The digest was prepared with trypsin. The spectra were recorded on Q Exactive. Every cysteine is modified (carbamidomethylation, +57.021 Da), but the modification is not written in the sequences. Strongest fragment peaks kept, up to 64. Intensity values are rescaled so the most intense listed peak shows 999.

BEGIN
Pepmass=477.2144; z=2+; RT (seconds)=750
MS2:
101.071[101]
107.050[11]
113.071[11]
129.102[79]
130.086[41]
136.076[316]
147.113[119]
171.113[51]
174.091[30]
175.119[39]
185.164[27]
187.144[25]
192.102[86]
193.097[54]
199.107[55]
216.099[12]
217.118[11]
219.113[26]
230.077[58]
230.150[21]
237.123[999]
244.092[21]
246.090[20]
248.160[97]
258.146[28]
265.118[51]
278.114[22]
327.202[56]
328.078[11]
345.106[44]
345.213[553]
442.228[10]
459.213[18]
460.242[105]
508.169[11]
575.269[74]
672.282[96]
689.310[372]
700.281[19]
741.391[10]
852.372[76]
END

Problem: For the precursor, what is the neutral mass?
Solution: Taking the proton mass 1.00728 off the m/z and then multiplying by 2 gives 952.414 Da.

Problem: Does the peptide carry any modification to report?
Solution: No modification to report.

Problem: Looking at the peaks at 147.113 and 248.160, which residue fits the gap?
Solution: gap=101.047; residue=threonine (T); residue mass=101.048

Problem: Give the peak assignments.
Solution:
129.102 → y1-H2O
130.086 → y1-NH3
136.076 → imm(Y)
147.113 → y1
171.113 → internal PT-CO
199.107 → internal PT
230.077 → internal ND
230.150 → y2-H2O
237.123 → a2
248.160 → y2
265.118 → b2
278.114 → internal YN
327.202 → y3-H2O
345.106 → internal NDD
345.213 → y3
442.228 → y4-H2O
460.242 → y4
508.169 → internal YNDD
575.269 → y5
672.282 → y6-NH3
689.310 → y6
852.372 → y7

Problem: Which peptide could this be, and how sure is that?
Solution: TYNDDPTK
Probability: 99%
Other candidates: none